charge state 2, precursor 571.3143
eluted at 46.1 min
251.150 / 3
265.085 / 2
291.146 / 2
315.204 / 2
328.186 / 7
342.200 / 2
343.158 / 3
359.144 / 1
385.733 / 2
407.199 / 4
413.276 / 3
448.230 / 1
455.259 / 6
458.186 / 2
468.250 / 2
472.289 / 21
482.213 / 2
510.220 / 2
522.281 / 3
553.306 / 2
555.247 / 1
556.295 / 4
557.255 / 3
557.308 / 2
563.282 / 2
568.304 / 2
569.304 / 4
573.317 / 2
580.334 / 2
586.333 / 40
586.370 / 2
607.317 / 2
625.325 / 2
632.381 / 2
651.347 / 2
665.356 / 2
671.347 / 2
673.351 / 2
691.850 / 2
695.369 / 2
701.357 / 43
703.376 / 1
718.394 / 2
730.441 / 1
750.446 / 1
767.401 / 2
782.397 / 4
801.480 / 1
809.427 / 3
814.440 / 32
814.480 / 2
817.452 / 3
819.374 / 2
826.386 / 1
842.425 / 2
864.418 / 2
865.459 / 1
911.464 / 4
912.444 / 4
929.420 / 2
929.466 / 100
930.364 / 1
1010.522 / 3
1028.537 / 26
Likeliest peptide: IVDLDNPISR
How sure: 99%
Mods: none
Elemental formula: C49H84N14O17
Precursor error: +0.1 ppm
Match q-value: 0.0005
Order not shown by the fragments: P7-R10
Fragment matches: 929.466 (y8+), 701.357 (y6+), 586.333 (y5+), 814.440 (y7+), 1028.537 (y9+), 472.289 (y4+), 328.186 (b3+), 455.259 (y4-NH3+), 569.304 (y5-NH3+), 912.444 (y8-NH3+), 556.295 (b5+), 911.464 (y8-H2O+), 1010.522 (y9-H2O+), 343.158 (LDN internal), 458.186 (DLDN internal)

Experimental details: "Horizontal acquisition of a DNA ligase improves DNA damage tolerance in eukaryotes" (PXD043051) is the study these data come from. In terms of species, the sample is from Adineta vaga. Recorded for this sample: material: whole animal soluble protein extract. The digestion used trypsin. Note that the instrument was timsTOF Pro.